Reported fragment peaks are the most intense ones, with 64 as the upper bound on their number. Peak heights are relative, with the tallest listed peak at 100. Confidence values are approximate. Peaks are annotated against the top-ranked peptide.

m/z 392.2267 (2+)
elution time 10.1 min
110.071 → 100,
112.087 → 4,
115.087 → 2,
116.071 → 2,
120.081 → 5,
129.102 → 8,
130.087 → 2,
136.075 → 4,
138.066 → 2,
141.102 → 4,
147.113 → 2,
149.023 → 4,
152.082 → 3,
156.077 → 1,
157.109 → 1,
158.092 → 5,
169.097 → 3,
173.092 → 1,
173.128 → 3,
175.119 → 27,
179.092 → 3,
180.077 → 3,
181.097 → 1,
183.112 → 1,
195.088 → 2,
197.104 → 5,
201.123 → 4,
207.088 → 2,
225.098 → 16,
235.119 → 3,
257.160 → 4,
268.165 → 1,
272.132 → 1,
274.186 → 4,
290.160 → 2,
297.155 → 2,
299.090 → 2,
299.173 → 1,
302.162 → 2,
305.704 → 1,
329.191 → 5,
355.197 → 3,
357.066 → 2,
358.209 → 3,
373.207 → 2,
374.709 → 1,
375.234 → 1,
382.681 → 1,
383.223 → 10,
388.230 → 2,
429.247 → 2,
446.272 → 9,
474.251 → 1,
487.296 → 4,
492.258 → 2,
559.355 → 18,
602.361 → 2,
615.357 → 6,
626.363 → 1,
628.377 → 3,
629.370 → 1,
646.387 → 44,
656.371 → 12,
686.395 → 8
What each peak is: y1 at 175.119, y2 at 274.186, y3 at 375.234, y4 at 446.272, y5 at 559.355, y6 at 646.387, b2 at 225.098, y1-H2O at 157.109, y1-NH3 at 158.092, y2-NH3 at 257.160, y3-NH3 at 358.209, y4-NH3 at 429.247, y6-H2O at 628.377, b2-H2O at 207.088, b5-H2O at 492.258, a2 at 197.104, precursor-H2O++ at 383.223, int(AT) at 173.092, int(SI-CO) at 173.128, int(SI-H2O) at 183.112, int(SI) at 201.123, int(SIAT) at 373.207, imm H at 110.071, imm R-NH3 at 112.087
First choice: HSIATVR
ID confidence: very high
Molecular formula: C33H58N12O10
Calculated monoisotopic mass: 782.4399 Da
Precursor mass error: -1.3 ppm
Explained intensity: 70%
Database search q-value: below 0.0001
Precursor neutral mass: 782.439 Da
Stretches of unproven order: none

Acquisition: Proteins were subjected to digestion with trypsin. Tandem mass spectra were obtained on Q Exactive by means of HCD fragmentation.